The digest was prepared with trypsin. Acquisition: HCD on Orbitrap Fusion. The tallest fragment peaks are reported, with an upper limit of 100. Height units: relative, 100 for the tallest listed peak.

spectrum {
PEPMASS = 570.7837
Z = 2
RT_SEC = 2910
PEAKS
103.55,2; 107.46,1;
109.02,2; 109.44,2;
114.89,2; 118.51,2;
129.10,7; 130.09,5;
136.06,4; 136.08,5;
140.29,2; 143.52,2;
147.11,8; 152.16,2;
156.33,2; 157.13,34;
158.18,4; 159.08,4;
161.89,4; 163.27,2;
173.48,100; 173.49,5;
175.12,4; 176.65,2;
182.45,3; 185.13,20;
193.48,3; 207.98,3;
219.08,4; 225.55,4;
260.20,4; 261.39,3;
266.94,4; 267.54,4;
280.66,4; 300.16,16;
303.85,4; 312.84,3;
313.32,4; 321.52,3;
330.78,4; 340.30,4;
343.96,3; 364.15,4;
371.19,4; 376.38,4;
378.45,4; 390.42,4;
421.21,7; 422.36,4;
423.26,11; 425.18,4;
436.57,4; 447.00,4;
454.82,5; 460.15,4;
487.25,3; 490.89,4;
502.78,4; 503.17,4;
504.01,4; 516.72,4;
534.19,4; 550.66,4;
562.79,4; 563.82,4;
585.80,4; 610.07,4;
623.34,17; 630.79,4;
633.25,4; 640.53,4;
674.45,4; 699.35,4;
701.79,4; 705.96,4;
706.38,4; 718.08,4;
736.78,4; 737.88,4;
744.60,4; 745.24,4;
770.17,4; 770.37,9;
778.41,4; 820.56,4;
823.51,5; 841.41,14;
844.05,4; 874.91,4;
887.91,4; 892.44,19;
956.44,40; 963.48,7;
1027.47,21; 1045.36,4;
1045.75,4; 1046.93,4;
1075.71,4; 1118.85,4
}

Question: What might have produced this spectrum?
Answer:
1. LADAM(+15.99)AEYIK, probability 99%

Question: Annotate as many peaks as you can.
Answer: y1 at 147.11 | y2 at 260.20 | y3 at 423.26 | y5 at 623.34 | y6 at 770.37 | y7 at 841.41 | y7²⁺ at 421.21 | y8 at 956.44 | y9 at 1027.47 | b2 at 185.13 | b3 at 300.16 | b4 at 371.19 | y1-H2O at 129.10 | y1-NH3 at 130.09 | y6-CH4SO at 706.38 | y8-CH4SO at 892.44 | y9-CH4SO at 963.48 | a2 at 157.13 | internal AEY at 364.15 | immonium Y at 136.08

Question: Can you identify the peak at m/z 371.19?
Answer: m/z 371.19: b4, the first 4 residues (LADA), charge 1+.

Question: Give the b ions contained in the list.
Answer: b2, b3 and b4.

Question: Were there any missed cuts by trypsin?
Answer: None were missed.